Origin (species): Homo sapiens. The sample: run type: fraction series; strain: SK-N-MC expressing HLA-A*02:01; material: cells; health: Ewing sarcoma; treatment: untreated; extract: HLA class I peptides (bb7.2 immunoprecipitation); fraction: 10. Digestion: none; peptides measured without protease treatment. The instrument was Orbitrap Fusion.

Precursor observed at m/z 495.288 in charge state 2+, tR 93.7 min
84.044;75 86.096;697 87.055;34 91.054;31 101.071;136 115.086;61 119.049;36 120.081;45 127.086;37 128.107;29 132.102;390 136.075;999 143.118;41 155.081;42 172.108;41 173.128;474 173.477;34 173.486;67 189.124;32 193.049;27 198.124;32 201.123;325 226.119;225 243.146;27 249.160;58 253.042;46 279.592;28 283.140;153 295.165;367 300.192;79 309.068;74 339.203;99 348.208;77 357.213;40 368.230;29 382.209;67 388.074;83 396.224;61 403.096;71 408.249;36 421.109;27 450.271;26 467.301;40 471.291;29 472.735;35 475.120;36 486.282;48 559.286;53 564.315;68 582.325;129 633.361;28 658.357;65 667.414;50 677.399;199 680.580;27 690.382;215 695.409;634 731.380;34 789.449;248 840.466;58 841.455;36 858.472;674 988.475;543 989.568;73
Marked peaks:
132.102 y1
295.165 y2
408.249 y3
633.361 y5
690.382 y6
789.449 y7
201.123 b2
300.192 b3
357.213 b4
582.325 b6
695.409 b7
858.472 b8
339.203 b4-H2O
564.315 b6-H2O
677.399 b7-H2O
840.466 b8-H2O
173.128 a2
667.414 a7
486.282 parent-H2O^2+
989.568 parent
127.086 int GP-CO
155.081 int GP
198.124 int PQ-CO
226.119 int PQ
283.140 int GPQ
382.209 int VGPQ
396.224 int GPQI
84.044 immonium Q-NH3
86.096 immonium L/I
101.071 immonium Q
136.075 immonium Y
Sequences that fit:
1. SLVGPQIYL	very high
Elemental formula: C47H76N10O13
Theoretical neutral mass: 988.5593 Da
Bond coverage: 6 of 8
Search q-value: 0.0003
Protein match: C-myc promoter-binding protein (DENND4A, Q7Z401)
Protein positions: 81-89
Precursor neutral mass: 988.561 Da